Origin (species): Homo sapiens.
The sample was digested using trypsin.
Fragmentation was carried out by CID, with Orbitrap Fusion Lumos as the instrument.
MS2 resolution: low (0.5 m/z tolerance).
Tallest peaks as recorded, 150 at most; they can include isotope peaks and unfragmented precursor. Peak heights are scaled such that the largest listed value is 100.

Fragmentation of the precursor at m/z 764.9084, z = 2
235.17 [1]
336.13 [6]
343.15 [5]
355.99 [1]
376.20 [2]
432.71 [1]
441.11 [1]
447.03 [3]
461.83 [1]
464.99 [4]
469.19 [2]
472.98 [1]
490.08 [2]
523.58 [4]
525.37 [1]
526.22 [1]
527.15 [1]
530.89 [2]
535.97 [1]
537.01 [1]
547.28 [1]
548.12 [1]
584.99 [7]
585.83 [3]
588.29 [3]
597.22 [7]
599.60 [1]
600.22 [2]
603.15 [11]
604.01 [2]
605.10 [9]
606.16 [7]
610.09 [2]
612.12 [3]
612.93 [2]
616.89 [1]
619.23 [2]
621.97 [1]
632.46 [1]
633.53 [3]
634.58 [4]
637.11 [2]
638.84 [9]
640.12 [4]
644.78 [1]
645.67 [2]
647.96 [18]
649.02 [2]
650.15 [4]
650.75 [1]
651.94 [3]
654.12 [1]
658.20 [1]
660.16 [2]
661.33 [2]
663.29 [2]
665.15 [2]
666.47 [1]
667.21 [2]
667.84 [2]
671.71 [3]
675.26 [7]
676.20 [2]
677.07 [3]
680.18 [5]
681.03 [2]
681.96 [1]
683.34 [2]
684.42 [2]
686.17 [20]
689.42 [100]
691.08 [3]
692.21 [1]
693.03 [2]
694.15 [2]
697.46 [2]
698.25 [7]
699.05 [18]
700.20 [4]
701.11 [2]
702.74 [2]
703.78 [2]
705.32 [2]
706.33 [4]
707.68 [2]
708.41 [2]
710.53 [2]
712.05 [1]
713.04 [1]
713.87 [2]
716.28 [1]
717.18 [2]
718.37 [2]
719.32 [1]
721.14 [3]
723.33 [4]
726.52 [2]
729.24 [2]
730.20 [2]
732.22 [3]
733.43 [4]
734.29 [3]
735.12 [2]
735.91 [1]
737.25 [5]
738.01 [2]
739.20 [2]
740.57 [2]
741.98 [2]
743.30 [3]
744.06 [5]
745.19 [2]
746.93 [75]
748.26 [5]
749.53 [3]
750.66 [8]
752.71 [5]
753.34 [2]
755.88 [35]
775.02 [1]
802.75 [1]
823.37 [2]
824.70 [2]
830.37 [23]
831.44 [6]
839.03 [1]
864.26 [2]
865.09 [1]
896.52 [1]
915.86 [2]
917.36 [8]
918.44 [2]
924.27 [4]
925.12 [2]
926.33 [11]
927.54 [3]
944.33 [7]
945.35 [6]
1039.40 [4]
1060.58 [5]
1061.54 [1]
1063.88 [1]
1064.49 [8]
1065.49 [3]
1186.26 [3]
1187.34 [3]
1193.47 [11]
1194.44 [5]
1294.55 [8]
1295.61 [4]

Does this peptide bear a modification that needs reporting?
Yes. Mods: a TMT 6/10/11-plex tag on the N-terminus.

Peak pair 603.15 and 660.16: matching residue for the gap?
The distance between the peaks is 57.01, which fits the residue mass of glycine (G), 57.02.

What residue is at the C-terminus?
Aspartate (D)

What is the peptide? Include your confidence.
(+229.16)-LFIGGLSFETTD, probability 99%

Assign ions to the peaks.
| m/z | ion |
|---|---|
| 336.13 | y3 |
| 343.15 | b1 |
| 447.03 | y4-H2O |
| 464.99 | y4 |
| 603.15 | b3 |
| 604.01 | b3 isotope |
| 612.12 | y5 |
| 660.16 | b4 |
| 689.42 | a5 |
| 699.05 | y6 |
| 700.20 | y6 isotope |
| 755.88 | p-H2O++ |
| 830.37 | b6 |
| 831.44 | b6 isotope |
| 917.36 | b7 |
| 918.44 | b7 isotope |
| 926.33 | y9 |
| 1039.40 | y10 |
| 1064.49 | b8 |
| 1065.49 | b8 isotope |
| 1186.26 | y11 |
| 1193.47 | b9 |
| 1194.44 | b9 isotope |
| 1294.55 | b10 |
| 1295.61 | b10 isotope |

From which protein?
Heterogeneous nuclear ribonucleoprotein A1 (HNRNPA1, P09651), residues 16 to 27; the same sequence is also encoded elsewhere (other genes: 3).

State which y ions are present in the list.
y3, y4, y5, y6, y9, y10 and y11.

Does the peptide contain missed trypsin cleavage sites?
Zero.